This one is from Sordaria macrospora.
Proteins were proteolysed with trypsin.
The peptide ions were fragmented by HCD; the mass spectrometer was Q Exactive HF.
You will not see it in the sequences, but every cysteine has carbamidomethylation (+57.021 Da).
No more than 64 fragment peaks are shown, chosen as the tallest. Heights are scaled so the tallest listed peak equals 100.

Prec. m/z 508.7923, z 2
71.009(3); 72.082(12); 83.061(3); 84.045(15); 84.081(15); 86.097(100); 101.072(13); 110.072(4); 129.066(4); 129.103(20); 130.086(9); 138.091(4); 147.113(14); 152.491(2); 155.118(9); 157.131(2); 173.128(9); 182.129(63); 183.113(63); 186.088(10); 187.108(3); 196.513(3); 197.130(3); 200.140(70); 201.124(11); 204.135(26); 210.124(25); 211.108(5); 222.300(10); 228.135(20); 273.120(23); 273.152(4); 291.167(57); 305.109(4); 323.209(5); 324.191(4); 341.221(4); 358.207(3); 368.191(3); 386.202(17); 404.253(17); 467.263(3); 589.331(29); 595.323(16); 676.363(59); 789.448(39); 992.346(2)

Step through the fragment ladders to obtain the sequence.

In neutral form, the 2+ precursor at m/z 508.7923 has a mass of 1015.570 Da.

y series, reading in from the C-terminus, initial value water plus a proton (19.018):
y1 147.113: +128.095 = K
y2 204.135: +57.022 = G
y3 291.167: +87.032 = S
y4 404.253: +113.086 = L/I
y6 589.331: +185.078 = perhaps A + N, or G + Q (order unknown)
y7 676.363: +87.032 = S
y8 789.448: +113.085 = L/I
Delta (MH+ - last y): 227.13 = perhaps A + R, or L/I + N, or Q + V (order unknown)

Start at 1.007 (a proton) and follow the b series from the N-terminus:
b2 228.135: +227.128 = perhaps A + R, or L/I + N, or Q + V (order unknown)
b3 341.221: +113.086 = L/I

Combined: (227.128 Da)LS(185.078 Da)LSGK. These steps give only the mass of each gap. Any L could be I.

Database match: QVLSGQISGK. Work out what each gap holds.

QV accounts for the 227.128 gap (calc. 227.127).
GQ accounts for the 185.078 gap (calc. 185.080).
The whole peptide comes to 1015.566 Da, against 1015.570 measured.

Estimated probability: 99%
Labelled peaks:
Imm-V 72.08
Imm-Q-NH3 84.05
Imm-K-NH3 84.08
Imm-L/I 86.10
a1 101.07
y1-H2O 129.10
y1-NH3 130.09
y1 147.11
LS-CO internal 173.13
LS-H2O internal 183.11
GQ internal 186.09
y2-NH3 187.11
a2 200.14
LS internal 201.12
y2 204.14
b2-H2O 210.12
b2-NH3 211.11
b2 228.14
SGQ internal 273.12
y3 291.17
b3-H2O 323.21
b3-NH3 324.19
b3 341.22
LSGQ internal 386.20
y4 404.25
b5-H2O 467.26
y6 589.33
b6-H2O 595.32
y7 676.36
y8 789.45